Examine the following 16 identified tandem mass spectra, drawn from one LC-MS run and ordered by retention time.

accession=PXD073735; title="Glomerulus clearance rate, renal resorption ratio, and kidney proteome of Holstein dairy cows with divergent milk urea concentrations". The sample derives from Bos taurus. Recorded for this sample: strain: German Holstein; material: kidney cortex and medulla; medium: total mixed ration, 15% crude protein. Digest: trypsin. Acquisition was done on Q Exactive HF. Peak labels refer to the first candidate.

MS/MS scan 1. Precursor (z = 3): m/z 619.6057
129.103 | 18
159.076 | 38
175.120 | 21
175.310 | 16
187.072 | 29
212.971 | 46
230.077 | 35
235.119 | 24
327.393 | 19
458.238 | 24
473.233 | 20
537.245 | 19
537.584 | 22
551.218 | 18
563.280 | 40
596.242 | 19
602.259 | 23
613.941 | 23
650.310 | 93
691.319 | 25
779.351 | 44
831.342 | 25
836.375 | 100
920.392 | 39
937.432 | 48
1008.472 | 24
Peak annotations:
m/z 563.280: y5
m/z 650.310: y6 +S
m/z 779.351: y7 +E
m/z 836.375: y8 +G
m/z 937.432: y9 +T
m/z 1008.472: y10 +A
m/z 230.077: b2 +ND
m/z 551.218: b5 +PHS
m/z 920.392: b10
m/z 129.103: y1-H2O
m/z 458.238: y4-H2O
m/z 831.342: b9-H2O
m/z 613.941: p-NH3 3+
m/z 159.076: int SA
m/z 187.072: int GE
m/z 235.119: int PH
Candidates, best first:
#1 NDPHSGPGSATGESSQNSK (90%)
Precursor error: +1.1 ppm
Matched intensity: 73%
Backbone bonds with an ion: 8 of 18
Protein's organism: Bos taurus
Residues the ladder does not order: N1-D2, P3-S5, G6-S9, S15-K19

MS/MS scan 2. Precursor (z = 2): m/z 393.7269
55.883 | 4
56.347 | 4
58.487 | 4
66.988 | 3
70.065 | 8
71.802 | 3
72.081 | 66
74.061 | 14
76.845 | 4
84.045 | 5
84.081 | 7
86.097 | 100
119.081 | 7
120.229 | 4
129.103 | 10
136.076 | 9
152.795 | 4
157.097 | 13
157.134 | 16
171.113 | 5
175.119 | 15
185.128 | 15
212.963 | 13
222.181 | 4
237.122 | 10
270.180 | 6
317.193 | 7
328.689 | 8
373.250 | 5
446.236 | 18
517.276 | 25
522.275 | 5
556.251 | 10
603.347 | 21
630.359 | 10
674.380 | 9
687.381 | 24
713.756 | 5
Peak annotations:
m/z 175.119: y1 +R
m/z 317.193: y3 +AA
m/z 446.236: y4 +E
m/z 517.276: y5 +A
m/z 630.359: y6 +L
m/z 687.381: y7 +G
m/z 157.097: b2 +VG
m/z 270.180: b3 +L
m/z 129.103: a2
m/z 157.134: int LA-CO
m/z 171.113: int GL
m/z 185.128: int LA
m/z 72.081: V immonium
m/z 84.045: E-H2O immonium
m/z 86.097: L/I immonium
Candidates, best first:
#1 VGLAEAAR (99%)
Precursor error: -0.4 ppm
Matched intensity: 67%
Backbone bonds with an ion: 6 of 7
Residues the ladder does not order: none

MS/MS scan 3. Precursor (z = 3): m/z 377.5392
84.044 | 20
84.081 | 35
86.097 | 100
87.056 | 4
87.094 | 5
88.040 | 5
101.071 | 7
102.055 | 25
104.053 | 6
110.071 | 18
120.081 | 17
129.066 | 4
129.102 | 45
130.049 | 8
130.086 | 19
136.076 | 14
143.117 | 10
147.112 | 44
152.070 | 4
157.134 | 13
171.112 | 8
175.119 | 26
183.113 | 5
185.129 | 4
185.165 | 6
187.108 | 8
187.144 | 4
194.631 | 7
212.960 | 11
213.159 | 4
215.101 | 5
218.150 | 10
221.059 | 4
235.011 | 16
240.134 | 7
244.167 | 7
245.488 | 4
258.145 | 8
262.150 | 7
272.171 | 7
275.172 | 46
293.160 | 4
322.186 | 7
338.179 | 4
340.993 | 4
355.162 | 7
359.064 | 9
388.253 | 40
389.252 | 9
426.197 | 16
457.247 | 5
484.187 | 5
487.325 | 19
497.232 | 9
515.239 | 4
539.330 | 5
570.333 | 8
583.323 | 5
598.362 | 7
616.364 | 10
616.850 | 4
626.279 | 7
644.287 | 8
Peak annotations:
m/z 147.112: y1 +K
m/z 218.150: y2 +A
m/z 275.172: y3 +G
m/z 388.253: y4 +L
m/z 194.631: y4 2+
m/z 487.325: y5 +V
m/z 244.167: y5 2+
m/z 616.364: y6 +E
m/z 258.145: b2 +EK
m/z 515.239: b5 +DAA
m/z 644.287: b6 +E
m/z 129.102: y1-H2O
m/z 130.086: y1-NH3
m/z 598.362: y6-H2O
m/z 240.134: b2-H2O
m/z 355.162: b3-H2O
m/z 426.197: b4-H2O
m/z 497.232: b5-H2O
m/z 626.279: b6-H2O
m/z 102.055: a1
m/z 101.071: int GA-CO
m/z 129.066: int GA
m/z 143.117: int LG-CO
m/z 171.112: int LG
m/z 185.165: int VL-CO
m/z 213.159: int VL
m/z 84.044: E-H2O immonium
m/z 84.081: K-NH3 immonium
m/z 86.097: L/I immonium
m/z 88.040: D immonium
Candidates, best first:
#1 EKDAAEVLGAK (99%)
Precursor error: -1.9 ppm
Matched intensity: 68%
Backbone bonds with an ion: 7 of 10
Protein's organism: Bos taurus
Residues the ladder does not order: E1-K2, D3-A5

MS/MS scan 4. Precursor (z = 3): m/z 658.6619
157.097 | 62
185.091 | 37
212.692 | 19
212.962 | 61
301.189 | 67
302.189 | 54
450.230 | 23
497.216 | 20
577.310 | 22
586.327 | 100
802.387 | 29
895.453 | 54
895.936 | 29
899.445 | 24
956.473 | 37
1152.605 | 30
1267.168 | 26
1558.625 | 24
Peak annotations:
m/z 586.327: y5
m/z 899.445: y8 +PTD
m/z 450.230: y8 2+
m/z 956.473: y9 +G
m/z 1152.605: y11 +PV
m/z 895.453: y18 2+
m/z 185.091: b2 +SP
m/z 802.387: y16-H2O 2+
m/z 157.097: a2
Candidates, best first:
#1 SPPASGHSTPVGPTDPVSQR (90%)
Precursor error: +1.8 ppm
Matched intensity: 55%
Backbone bonds with an ion: 5 of 19
Protein's organism: Bos taurus
Residues the ladder does not order: S1-P2, P3-T9, P10-V11, P13-D15, P16-R20

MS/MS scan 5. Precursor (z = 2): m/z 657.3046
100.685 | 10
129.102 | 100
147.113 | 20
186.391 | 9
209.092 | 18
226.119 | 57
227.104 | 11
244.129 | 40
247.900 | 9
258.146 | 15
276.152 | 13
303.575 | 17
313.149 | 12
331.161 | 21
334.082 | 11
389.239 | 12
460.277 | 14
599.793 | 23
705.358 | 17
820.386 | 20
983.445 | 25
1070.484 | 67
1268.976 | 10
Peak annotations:
m/z 147.113: y1 +K
m/z 276.152: y2 +E
m/z 389.239: y3 +L
m/z 460.277: y4 +A
m/z 705.358: y6 +NM
m/z 820.386: y7 +D
m/z 983.445: y8 +Y
m/z 1070.484: y9 +S
m/z 599.793: y10 2+ +K
m/z 244.129: b2 +DK
m/z 331.161: b3 +S
m/z 129.102: y1-H2O
m/z 258.146: y2-H2O
m/z 226.119: b2-H2O
m/z 227.104: b2-NH3
m/z 313.149: b3-H2O
Candidates, best first:
#1 DKSYDNMALEK (99%)
Precursor error: -1.7 ppm
Matched intensity: 85%
Backbone bonds with an ion: 9 of 10
Protein's organism: Bos taurus
Residues the ladder does not order: N6-M7

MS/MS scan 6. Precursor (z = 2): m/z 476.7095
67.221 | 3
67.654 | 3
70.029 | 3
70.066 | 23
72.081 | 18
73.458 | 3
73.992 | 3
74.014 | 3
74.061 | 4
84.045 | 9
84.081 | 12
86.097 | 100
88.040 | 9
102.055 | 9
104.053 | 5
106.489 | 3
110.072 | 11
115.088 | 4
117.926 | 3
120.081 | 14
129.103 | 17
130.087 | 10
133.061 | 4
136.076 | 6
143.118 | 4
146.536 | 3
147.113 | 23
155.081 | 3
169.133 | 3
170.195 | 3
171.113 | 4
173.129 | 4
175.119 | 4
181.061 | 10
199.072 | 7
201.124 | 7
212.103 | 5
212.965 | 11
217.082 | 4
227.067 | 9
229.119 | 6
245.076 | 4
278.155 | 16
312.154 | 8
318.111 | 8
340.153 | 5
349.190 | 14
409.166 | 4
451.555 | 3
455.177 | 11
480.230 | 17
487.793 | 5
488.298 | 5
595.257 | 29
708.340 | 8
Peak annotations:
m/z 147.113: y1 +K
m/z 278.155: y2 +M
m/z 349.190: y3 +A
m/z 480.230: y4 +M
m/z 595.257: y5 +D
m/z 708.340: y6 +I
m/z 245.076: b2 +ED
m/z 129.103: y1-H2O
m/z 130.087: y1-NH3
m/z 227.067: b2-H2O
m/z 340.153: b3-H2O
m/z 455.177: b4-H2O
m/z 102.055: a1
m/z 217.082: a2
m/z 201.124: int DI-CO
m/z 229.119: int DI
m/z 318.111: int DMA
m/z 84.045: E-H2O immonium
m/z 84.081: K-NH3 immonium
m/z 86.097: L/I immonium
m/z 88.040: D immonium
m/z 104.053: M immonium
Candidates, best first:
#1 EDIDMAMK (99%)
Precursor error: +0.3 ppm
Matched intensity: 63%
Backbone bonds with an ion: 6 of 7
Protein's organism: Bos taurus
Residues the ladder does not order: E1-D2

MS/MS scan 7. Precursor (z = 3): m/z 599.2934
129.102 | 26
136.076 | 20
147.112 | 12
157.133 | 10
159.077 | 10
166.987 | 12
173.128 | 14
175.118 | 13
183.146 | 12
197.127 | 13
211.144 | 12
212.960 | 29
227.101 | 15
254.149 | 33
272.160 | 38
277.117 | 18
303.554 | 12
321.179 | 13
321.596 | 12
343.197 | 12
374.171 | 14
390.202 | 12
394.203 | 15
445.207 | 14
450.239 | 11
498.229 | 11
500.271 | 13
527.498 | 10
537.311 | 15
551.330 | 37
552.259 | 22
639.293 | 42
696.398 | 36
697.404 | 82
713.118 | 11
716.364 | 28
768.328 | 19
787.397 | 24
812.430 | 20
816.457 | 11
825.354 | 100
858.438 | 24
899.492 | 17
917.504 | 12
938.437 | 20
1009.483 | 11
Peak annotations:
m/z 147.112: y1 +K
m/z 321.179: y3 +SS
m/z 552.259: y6 +GSS
m/z 639.293: y7 +S
m/z 768.328: y8 +E
m/z 825.354: y9 +G
m/z 938.437: y10 +L
m/z 1009.483: y11 +A
m/z 159.077: b2 +TG
m/z 272.160: b3 +L
m/z 343.197: b4 +A
m/z 716.364: b7 +PEF
m/z 787.397: b8 +A
m/z 858.438: b9 +A
m/z 129.102: y1-H2O
m/z 390.202: y4-H2O
m/z 254.149: b3-H2O
m/z 227.101: int PE
m/z 277.117: int EF
m/z 374.171: int PEF
m/z 445.207: int APEF
Candidates, best first:
#1 TGLAPEFAALGESGSSSSK (99%)
Precursor error: -2.9 ppm
Matched intensity: 53%
Backbone bonds with an ion: 12 of 18
Protein's organism: Bos taurus
Residues the ladder does not order: T1-G2, P5-F7, G14-S16

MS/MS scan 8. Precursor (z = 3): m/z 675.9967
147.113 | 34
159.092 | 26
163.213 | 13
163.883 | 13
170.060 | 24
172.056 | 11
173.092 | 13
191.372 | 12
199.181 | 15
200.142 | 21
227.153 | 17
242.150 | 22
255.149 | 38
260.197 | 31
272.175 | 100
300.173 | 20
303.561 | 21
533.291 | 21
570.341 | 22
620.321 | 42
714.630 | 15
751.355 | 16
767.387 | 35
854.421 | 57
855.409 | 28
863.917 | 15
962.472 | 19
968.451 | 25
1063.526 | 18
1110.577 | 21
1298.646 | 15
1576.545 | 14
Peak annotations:
m/z 147.113: y1 +K
m/z 260.197: y2 +L
m/z 533.291: y5 +SAD
m/z 620.321: y6 +S
m/z 767.387: y7 +F
m/z 854.421: y8 +S
m/z 968.451: y9 +N
m/z 863.917: y16 2+
m/z 300.173: b2 +WI
m/z 1063.526: y10-H2O
m/z 855.409: y16-NH3 2+
m/z 272.175: a2
m/z 173.092: int TA
m/z 159.092: W immonium
Candidates, best first:
#1 WITAKDDDLNSFSSADLK (90%)
Precursor error: -0.4 ppm
Matched intensity: 59%
Backbone bonds with an ion: 8 of 17
Protein's organism: Bos taurus
Residues the ladder does not order: W1-I2, T3-L9, S14-D16

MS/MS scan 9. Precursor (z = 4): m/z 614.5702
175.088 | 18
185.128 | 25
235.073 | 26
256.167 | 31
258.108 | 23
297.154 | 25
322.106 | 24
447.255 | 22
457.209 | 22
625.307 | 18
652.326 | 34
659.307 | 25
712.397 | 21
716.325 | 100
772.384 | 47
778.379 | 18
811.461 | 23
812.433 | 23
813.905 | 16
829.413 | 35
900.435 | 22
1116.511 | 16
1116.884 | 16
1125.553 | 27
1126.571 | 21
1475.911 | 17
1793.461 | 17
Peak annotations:
m/z 457.209: y3 +M(ox)YK
m/z 659.307: y5 +TT
m/z 716.325: y6 +G
m/z 829.413: y7 +L
m/z 1125.553: y10 +PAQ
m/z 185.128: b2 +IA
m/z 256.167: b3 +A
m/z 712.397: b8
m/z 811.461: b9 +V
m/z 652.326: y6-CH4SO
m/z 813.905: y15-H2O 2+
m/z 235.073: int SM(ox)
m/z 297.154: int PAQ
m/z 322.106: int SM(ox)S
Candidates, best first:
#1 IAALQSAGVVVSM(ox)SPAQLGTTM(ox)YK (90%)
Precursor error: +0.8 ppm
Matched intensity: 61%
Backbone bonds with an ion: 9 of 23
Protein's organism: Bos taurus
Residues the ladder does not order: I1-A2, L4-G8, V10-S14, P15-Q17, M22-K24

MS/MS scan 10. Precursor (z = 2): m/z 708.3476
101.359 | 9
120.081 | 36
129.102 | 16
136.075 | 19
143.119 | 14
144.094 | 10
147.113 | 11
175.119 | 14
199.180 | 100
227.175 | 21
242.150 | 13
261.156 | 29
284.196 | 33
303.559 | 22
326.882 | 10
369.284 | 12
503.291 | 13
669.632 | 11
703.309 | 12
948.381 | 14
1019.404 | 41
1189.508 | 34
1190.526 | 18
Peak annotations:
m/z 147.113: y1 +K
m/z 261.156: y3 +GG
m/z 948.381: y8
m/z 1019.404: y9 +A
m/z 1189.508: y11 +GL
m/z 227.175: b2 +LI
m/z 284.196: b3 +G
m/z 129.102: y1-H2O
m/z 199.180: a2
m/z 242.150: int GLA
m/z 136.075: Y immonium
Candidates, best first:
#1 LIGLAMDYYDGGK (99%)
Precursor error: +0.3 ppm
Matched intensity: 65%
Backbone bonds with an ion: 6 of 12
Protein's organism: Bos taurus
Residues the ladder does not order: M6-D10

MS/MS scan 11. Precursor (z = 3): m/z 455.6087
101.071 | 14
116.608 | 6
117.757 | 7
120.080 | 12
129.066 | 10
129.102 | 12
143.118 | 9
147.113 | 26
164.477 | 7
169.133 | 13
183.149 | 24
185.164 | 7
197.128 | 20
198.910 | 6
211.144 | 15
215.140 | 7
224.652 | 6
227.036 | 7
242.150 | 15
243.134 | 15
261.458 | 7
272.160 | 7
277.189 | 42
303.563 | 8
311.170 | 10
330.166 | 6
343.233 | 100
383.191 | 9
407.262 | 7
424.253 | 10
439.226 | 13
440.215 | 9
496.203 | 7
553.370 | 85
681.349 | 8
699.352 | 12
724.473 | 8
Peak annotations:
m/z 147.113: y1 +K
m/z 343.233: y3 +PV
m/z 553.370: y5 +PL
m/z 277.189: y5 2+
m/z 129.066: b2 +GA
m/z 242.150: b3 +L
m/z 129.102: y1-H2O
m/z 440.215: b5-H2O
m/z 681.349: b8-H2O
m/z 101.071: a2
m/z 169.133: int PV-CO
m/z 183.149: int LP-CO
m/z 197.128: int PV
m/z 211.144: int LP
m/z 215.140: int LE-CO
m/z 243.134: int LE
m/z 272.160: int SLA
m/z 330.166: int LES
m/z 407.262: int PLPV
Candidates, best first:
#1 GALESLAGLPLPVK (90%)
Precursor error: -2.4 ppm
Matched intensity: 74%
Backbone bonds with an ion: 5 of 13
Protein's organism: Bos taurus
Residues the ladder does not order: G1-A2, E4-L9, P10-L11, P12-V13

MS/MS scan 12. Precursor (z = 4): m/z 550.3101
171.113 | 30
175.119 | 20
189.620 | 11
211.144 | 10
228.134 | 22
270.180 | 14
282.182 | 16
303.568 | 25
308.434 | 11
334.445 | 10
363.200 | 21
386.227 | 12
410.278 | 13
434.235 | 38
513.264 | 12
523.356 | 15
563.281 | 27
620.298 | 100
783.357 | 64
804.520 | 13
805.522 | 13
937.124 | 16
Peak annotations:
m/z 175.119: y1 +R
m/z 363.200: y3 +TS
m/z 434.235: y4 +A
m/z 563.281: y5 +E
m/z 620.298: y6 +G
m/z 783.357: y7 +Y
m/z 171.113: b2 +AV
m/z 270.180: b3 +V
m/z 513.264: b5 +QD
m/z 211.144: int PL
m/z 228.134: int VQ
m/z 282.182: int PAL
m/z 410.278: int PALK
Candidates, best first:
#1 AVVQDPALKPLALVYGEATSR (90%)
Precursor error: +0.3 ppm
Matched intensity: 76%
Backbone bonds with an ion: 9 of 20
Protein's organism: Bos taurus
Residues the ladder does not order: A1-V2, Q4-D5, P6-V14, T19-S20

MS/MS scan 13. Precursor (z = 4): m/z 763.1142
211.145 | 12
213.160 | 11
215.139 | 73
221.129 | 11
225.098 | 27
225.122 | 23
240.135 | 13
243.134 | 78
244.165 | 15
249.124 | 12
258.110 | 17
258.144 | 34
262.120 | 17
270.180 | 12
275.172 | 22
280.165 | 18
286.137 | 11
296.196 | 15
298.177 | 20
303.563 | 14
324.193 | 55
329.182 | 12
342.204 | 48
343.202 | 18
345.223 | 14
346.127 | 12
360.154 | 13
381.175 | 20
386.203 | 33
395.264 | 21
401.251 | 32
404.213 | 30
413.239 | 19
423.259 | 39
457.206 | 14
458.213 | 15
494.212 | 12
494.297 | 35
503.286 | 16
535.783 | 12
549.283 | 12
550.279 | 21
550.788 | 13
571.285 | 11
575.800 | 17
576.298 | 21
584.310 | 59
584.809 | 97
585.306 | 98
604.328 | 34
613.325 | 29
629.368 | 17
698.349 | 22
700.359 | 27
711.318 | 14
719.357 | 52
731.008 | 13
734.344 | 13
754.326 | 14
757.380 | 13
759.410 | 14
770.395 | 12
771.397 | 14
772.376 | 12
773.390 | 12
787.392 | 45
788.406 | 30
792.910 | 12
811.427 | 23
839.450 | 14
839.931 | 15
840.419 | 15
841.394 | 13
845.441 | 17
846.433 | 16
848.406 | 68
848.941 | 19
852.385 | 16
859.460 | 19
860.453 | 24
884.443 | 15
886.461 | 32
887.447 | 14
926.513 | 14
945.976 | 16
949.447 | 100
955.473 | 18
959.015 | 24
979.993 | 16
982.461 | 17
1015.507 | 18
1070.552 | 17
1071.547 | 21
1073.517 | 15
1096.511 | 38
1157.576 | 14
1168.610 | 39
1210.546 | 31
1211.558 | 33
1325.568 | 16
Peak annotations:
m/z 275.172: y2 +QK
m/z 404.213: y3 +E
m/z 503.286: y4 +V
m/z 604.328: y5 +T
m/z 719.357: y6 +D
m/z 848.406: y7 +E
m/z 949.447: y8 +T
m/z 1096.511: y9 +F
m/z 1210.546: y10 +N
m/z 243.134: b2 +EL
m/z 342.204: b3 +V
m/z 258.144: y2-NH3
m/z 386.203: y3-H2O
m/z 225.122: b2-H2O
m/z 324.193: b3-H2O
m/z 423.259: b4-H2O
m/z 494.297: b5-H2O
m/z 215.139: a2
m/z 270.180: int VVA
m/z 280.165: int PVT-H2O
m/z 298.177: int PVT
m/z 346.127: int TED
m/z 1211.558: y10 isotope
Candidates, best first:
#1 ELVVAYGTTENSPVTFMNFTEDTVEQK (90%)
Precursor error: +0.1 ppm
Matched intensity: 37%
Backbone bonds with an ion: 11 of 26
Protein's organism: Bos taurus
Residues the ladder does not order: E1-L2, V4-M17, Q26-K27
Probably mixed in: AIPPFDIQIIDDKGNIQPPNTEGNIGIR/4 at m/z 762.15, with y3 345.223, y6 629.368, y8 859.460, y10 1070.552

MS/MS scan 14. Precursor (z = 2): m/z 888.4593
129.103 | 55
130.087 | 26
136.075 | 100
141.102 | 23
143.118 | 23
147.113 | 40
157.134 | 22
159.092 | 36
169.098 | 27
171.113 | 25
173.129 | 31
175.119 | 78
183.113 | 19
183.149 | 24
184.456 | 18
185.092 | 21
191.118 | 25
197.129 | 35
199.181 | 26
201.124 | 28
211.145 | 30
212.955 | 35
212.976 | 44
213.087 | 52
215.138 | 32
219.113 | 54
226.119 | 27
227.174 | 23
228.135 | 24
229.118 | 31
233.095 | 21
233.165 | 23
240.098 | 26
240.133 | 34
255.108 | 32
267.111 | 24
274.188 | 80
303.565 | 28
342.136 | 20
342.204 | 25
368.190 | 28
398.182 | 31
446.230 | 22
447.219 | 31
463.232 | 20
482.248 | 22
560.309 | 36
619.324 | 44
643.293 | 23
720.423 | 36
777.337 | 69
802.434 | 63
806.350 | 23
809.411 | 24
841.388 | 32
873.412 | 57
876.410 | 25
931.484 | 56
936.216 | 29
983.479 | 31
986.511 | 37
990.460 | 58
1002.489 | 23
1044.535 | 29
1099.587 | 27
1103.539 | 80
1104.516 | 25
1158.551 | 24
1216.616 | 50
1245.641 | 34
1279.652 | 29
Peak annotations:
m/z 147.113: y1 +K
m/z 446.230: y4 +QGN
m/z 777.337: y7 +TDD
m/z 876.410: y8 +V
m/z 990.460: y9 +N
m/z 1103.539: y10 +L
m/z 1216.616: y11 +L
m/z 219.113: b2 +AF
m/z 447.219: b4 +LD
m/z 560.309: b5 +L
m/z 129.103: y1-H2O
m/z 130.087: y1-NH3
m/z 191.118: a2
m/z 342.204: int LDL
Candidates, best first:
#1 AFLDLLLNVTDDQGNK (99%)
Precursor error: -3.4 ppm
Matched intensity: 24%
Backbone bonds with an ion: 9 of 15
Protein's organism: Bos taurus
Residues the ladder does not order: A1-F2, L3-D4, T10-D12, Q13-N15

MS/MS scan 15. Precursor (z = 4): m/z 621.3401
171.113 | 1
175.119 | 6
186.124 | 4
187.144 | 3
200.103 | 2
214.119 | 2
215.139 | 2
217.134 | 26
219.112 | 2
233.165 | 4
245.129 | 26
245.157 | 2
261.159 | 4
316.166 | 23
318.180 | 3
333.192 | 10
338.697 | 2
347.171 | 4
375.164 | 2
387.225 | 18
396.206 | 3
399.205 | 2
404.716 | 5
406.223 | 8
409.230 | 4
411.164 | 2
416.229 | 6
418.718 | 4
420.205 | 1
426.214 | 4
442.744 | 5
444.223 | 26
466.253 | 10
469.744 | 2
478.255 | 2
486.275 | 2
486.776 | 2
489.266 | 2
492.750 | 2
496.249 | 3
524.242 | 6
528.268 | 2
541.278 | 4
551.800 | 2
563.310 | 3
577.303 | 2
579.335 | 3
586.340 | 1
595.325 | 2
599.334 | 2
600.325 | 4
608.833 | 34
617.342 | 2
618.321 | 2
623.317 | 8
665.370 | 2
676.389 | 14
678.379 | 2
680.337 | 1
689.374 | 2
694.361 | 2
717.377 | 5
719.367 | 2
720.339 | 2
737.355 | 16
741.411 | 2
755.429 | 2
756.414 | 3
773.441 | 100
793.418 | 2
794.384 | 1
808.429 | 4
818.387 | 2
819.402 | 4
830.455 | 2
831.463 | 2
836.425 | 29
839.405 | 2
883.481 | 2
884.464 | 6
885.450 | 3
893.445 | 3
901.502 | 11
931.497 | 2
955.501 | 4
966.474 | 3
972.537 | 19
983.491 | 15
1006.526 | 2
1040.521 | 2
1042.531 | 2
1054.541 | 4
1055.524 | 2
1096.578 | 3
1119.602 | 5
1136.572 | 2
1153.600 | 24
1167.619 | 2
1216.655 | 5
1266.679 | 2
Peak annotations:
m/z 175.119: y1 +R
m/z 409.230: y3 +PH
m/z 466.253: y4 +G
m/z 579.335: y5 +L
m/z 676.389: y6 +P
m/z 338.697: y6 2+
m/z 773.441: y7 +P
m/z 387.225: y7 2+
m/z 901.502: y8 +Q
m/z 972.537: y9 +A
m/z 486.776: y9 2+
m/z 1119.602: y10 +F
m/z 1216.655: y11 +P
m/z 608.833: y11 2+
m/z 406.223: y11 3+
m/z 665.370: y12 2+ +I
m/z 411.164: b4
m/z 524.242: b5 +L
m/z 623.317: b6 +V
m/z 737.355: b7 +N
m/z 836.425: b8 +V
m/z 418.718: b8 2+
m/z 983.491: b9 +F
m/z 1096.578: b10 +L
m/z 1153.600: b11 +G
m/z 577.303: b11 2+
m/z 1266.679: b12 +I
m/z 756.414: y7-NH3
m/z 884.464: y8-NH3
m/z 442.744: y8-NH3 2+
m/z 955.501: y9-NH3
m/z 478.255: y9-NH3 2+
m/z 551.800: y10-NH3 2+
m/z 600.325: y11-NH3 2+
m/z 720.339: b7-NH3
m/z 819.402: b8-NH3
m/z 966.474: b9-NH3
m/z 1136.572: b11-NH3
m/z 496.249: a5
m/z 808.429: a8
m/z 171.113: int LG
m/z 186.124: int VN-CO
m/z 200.103: int AQ
m/z 214.119: int VN
m/z 217.134: int PF-CO
m/z 219.112: int FA
m/z 233.165: int FL-CO
m/z 245.129: int PF
m/z 261.159: int FL
m/z 316.166: int PFA
m/z 318.180: int FLG
m/z 347.171: int FAQ
m/z 444.223: int PFAQ
m/z 541.278: int PFAQP
m/z 599.334: int PPLGPH
Candidates, best first:
#1 GTDHLVNVFLGIPFAQPPLGPHR (99%)
Precursor error: +1.3 ppm
Matched intensity: 83%
Backbone bonds with an ion: 18 of 22
Protein's organism: Bos taurus
Residues the ladder does not order: G1-H4, P21-H22

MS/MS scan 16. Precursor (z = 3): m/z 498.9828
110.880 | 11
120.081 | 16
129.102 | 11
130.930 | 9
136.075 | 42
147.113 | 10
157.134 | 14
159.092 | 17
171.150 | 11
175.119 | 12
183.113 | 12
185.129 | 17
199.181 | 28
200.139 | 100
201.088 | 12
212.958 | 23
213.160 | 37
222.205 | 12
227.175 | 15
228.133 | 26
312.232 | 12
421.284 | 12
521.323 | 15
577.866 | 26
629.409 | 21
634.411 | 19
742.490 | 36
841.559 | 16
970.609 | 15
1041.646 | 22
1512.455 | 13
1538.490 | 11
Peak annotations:
m/z 175.119: y1 +R
m/z 629.409: y5
m/z 742.490: y6 +I
m/z 841.559: y7 +V
m/z 421.284: y7 2+
m/z 970.609: y8 +E
m/z 1041.646: y9 +A
m/z 521.323: y9 2+
m/z 577.866: y10 2+ +L
m/z 634.411: y11 2+ +L
m/z 228.133: b2 +NL
m/z 200.139: a2
m/z 157.134: int LA-CO
m/z 185.129: int LA
m/z 199.181: int LL-CO
m/z 201.088: int AE
m/z 213.160: int VI
m/z 227.175: int LL
Candidates, best first:
#1 NLLLAEVINVIKR (99%)
Precursor error: -1.9 ppm
Matched intensity: 68%
Backbone bonds with an ion: 8 of 12
Protein's organism: Bos taurus
Residues the ladder does not order: N1-L2, N9-K12